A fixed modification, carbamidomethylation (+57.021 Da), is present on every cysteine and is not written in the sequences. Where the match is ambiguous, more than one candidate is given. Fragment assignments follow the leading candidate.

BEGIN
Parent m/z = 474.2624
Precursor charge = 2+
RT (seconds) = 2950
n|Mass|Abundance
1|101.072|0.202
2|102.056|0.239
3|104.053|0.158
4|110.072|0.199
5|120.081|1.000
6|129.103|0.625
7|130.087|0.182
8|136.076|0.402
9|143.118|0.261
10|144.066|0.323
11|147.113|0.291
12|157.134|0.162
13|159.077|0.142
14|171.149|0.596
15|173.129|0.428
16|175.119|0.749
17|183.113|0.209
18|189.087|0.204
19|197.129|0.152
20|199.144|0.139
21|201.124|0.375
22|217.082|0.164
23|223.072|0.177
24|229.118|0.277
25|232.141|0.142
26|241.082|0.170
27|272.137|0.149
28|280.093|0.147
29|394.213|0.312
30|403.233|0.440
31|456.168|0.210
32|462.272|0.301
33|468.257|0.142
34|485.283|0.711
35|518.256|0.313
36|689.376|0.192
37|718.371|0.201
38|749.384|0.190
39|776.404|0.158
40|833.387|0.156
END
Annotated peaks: 102.06: imm. E; 120.08: imm. F; 129.10: y_1-H2O; 130.09: y_1-NH3; 147.11: y_1; 171.15: a_2; 199.14: b_2; 201.12: y_2-NH3; 462.27: y_4; 749.38: y_7
Peptide call: VVEASPFAK (very likely)
Theoretical neutral mass: 946.5124 Da
Intensity explained: 34%
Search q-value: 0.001
Measured neutral mass: 946.510 Da

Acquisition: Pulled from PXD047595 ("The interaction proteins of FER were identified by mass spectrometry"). Sample source (organism): Arabidopsis thaliana. Bead-bound IP proteins denatured in GdmCl, filter-aided (10 kDa) trypsin digestion, C18 StageTip desalting; nano-LC C18 90 min gradient on Q Exactive Plus, top-20 DDA HCD. Sample details: genotype: FER-GFP transgenic; treatment: FER-GFP pull-down. Digestion protease: trypsin. MS2 spectra: HCD, acquired on Q Exactive Plus.